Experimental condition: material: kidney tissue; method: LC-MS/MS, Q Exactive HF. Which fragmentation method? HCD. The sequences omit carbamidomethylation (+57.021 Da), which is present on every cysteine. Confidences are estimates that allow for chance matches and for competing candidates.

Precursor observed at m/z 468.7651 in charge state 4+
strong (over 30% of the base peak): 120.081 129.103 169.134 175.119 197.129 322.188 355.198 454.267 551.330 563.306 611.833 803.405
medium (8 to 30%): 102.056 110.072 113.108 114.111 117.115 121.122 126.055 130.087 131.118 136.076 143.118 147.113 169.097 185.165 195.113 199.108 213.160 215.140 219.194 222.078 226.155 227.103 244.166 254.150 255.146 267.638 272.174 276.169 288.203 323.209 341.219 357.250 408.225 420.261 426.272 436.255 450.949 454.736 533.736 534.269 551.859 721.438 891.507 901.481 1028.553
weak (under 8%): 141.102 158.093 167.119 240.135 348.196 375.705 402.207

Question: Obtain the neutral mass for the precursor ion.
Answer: 1871.031 Da, i.e. (m/z − 1.00728) × 4.

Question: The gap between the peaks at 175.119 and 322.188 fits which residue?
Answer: The peaks are 147.069 apart, matching phenylalanine (F) with residue mass 147.068.

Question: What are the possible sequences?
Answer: PVPEKVPPPKPATPDFR
Conf.: near certain
Competing matches: nothing close

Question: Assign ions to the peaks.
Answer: 102.056 imm(E); 120.081 imm(F); 158.093 y1-17; 169.134 a2; 175.119 y1; 197.129 b2; 267.638 y4^2+; 276.169 b3-18; 322.188 y2; 323.209 PPK internal; 355.198 PEK internal; 402.207 y7^2+; 408.225 y11^3+; 420.261 PPPK internal; 454.267 VPEK internal; 534.269 y4; 563.306 y10^2+; 611.833 y11^2+; 803.405 y7; 1028.553 y9

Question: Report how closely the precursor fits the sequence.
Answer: Error in ppm: +0.4 (calculated m/z 468.7649).